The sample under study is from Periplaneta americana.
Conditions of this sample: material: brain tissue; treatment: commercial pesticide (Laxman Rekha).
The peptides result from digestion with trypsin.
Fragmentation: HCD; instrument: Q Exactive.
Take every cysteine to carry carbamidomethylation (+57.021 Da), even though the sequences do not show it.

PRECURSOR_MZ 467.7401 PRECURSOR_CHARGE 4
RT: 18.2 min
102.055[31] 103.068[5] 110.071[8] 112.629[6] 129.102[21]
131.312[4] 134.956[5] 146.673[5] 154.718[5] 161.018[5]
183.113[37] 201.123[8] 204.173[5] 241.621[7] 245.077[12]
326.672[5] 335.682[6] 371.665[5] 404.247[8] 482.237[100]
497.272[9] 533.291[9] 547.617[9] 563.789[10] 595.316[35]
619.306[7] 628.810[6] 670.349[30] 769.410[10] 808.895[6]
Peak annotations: [(404.247, "y3 +KEK"), (533.291, "y4 +E"), (670.349, "y5 +H"), (335.682, "y5²⁺"), (769.410, "y6 +V"), (563.789, "y9²⁺ +DEL"), (129.102, "y1-H2O"), (326.672, "y5-H2O²⁺"), (497.272, "y8-H2O²⁺"), (619.306, "y10-H2O²⁺"), (482.237, "b4-H2O"), (241.621, "b4-H2O²⁺"), (595.316, "b5-H2O"), (102.055, "a1"), (201.123, "a2"), (245.077, "int(ED)"), (110.071, "H immonium")]
Assignment: EVDRLEDELVHEKEK (0.90)
Error: -0.5 ppm | Bond coverage: 5 of 14 | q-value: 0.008 | Measured neutral mass: 1866.931 Da